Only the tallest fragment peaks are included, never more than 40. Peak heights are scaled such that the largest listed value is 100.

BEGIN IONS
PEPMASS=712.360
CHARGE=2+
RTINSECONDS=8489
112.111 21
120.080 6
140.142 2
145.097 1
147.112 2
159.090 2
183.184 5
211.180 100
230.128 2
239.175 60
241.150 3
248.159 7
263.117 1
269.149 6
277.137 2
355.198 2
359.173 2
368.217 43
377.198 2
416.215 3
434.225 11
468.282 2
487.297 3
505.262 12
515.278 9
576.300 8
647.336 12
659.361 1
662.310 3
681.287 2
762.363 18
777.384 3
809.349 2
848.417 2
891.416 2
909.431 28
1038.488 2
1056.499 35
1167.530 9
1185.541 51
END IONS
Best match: (+26.02)-VLEFFDAAAGETK (confidence 0.80)
Annotation:
147.112 → y1
248.159 → y2
377.198 → y3
434.225 → y4
505.262 → y5
576.300 → y6
647.336 → y7
762.363 → y8
909.431 → y9
1056.499 → y10
1185.541 → y11
239.175 → b2
368.217 → b3
777.384 → b6
848.417 → b7
416.215 → y4-H2O
891.416 → y9-H2O
1038.488 → y10-H2O
1167.530 → y11-H2O
211.180 → a2
120.080 → Imm-F

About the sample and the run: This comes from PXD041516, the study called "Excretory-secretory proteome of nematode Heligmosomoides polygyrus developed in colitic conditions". Sample species: Heligmosomoides polygyrus bakeri. The sample: material: excretory-secretory products; time: L4 stage (6 days post infection). Proteolytic enzyme: trypsin. Instrument for these spectra: LTQ Orbitrap Elite.